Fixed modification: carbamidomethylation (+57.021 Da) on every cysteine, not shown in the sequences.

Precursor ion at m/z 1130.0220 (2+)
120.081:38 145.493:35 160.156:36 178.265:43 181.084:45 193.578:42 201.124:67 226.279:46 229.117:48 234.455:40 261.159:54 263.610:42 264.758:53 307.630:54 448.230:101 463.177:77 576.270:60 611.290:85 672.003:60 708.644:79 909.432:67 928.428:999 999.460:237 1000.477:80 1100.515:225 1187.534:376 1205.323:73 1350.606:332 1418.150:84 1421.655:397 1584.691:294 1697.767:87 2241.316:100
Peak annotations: {"y3": 448.23, "y4": 611.29, "y7": 928.43, "y8": 999.46, "y9": 1100.52, "y10": 1187.53, "y11": 1350.61, "y12": 1421.66, "y13": 1584.69, "y14": 1697.77, "b2": 229.12, "b8": 909.43, "a2": 201.12, "internal FL": 261.16, "internal EADF": 463.18, "imm. F": 120.08}
ID: VEADFLYAYSTAPGYYSWR - high
Modifications: none
Formula: C108H143N23O31
Precursor error: -1.1 ppm
Matched intensity: 78%
Bonds covered: 11 of 18
From protein: Caspase-3 (CASP3, P42574)
Residues: 189-207

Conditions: The specimen is from Homo sapiens. Which fragmentation method? HCD.